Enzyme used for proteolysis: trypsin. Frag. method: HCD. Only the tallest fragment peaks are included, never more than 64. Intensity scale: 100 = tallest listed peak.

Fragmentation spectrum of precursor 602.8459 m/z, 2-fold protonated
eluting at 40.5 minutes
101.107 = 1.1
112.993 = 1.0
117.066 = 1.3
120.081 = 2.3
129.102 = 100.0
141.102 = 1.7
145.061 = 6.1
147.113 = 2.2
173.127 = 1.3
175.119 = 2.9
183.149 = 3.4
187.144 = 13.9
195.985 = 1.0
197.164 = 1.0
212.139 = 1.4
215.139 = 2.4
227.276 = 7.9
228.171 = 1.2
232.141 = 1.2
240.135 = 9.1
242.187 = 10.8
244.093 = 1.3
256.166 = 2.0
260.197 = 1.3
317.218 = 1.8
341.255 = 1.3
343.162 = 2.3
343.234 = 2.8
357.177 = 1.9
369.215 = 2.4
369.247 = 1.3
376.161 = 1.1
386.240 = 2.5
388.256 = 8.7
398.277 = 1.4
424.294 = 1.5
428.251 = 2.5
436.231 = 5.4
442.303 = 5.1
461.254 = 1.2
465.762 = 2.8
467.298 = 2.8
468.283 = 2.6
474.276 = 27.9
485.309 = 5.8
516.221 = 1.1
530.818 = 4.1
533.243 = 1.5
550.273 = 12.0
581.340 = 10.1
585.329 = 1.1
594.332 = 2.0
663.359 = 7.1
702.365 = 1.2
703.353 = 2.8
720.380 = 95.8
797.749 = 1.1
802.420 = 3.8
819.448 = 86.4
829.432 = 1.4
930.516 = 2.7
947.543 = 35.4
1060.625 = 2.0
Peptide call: [+43.0058]-TIKVGINGFGR
Confidence: 85%
Lower-ranked matches: none in contention
PTMs: carbamylation on the N-terminus; Chemical formula: C53H89N17O15; Theoretical neutral mass: 1203.6724 Da; Error: +4.0 ppm; Explained intensity: 65%; Cleavages seen: 9 of 10; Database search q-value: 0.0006
Peak identities:
m/z 101.107: K immonium
m/z 117.066: a1
m/z 120.081: F immonium
m/z 145.061: b1
m/z 175.119: y1
m/z 228.171: internal KV
m/z 232.141: y2
m/z 240.135: b2-H2O
m/z 242.187: internal IK
m/z 341.255: internal IKV
m/z 369.215: b3-NH3
m/z 376.161: internal NGFG
m/z 386.240: b3
m/z 398.277: internal IKVG
m/z 436.231: y4
m/z 465.762: y9-NH3 2+
m/z 467.298: b4-H2O
m/z 468.283: b4-NH3
m/z 474.276: y9 2+
m/z 485.309: b4
m/z 530.818: y10 2+
m/z 533.243: y5-NH3
m/z 550.273: y5
m/z 594.332: precursor-NH3 2+
m/z 663.359: y6
m/z 703.353: y7-NH3
m/z 720.380: y7
m/z 802.420: y8-NH3
m/z 819.448: y8
m/z 930.516: y9-NH3
m/z 947.543: y9
m/z 1060.625: y10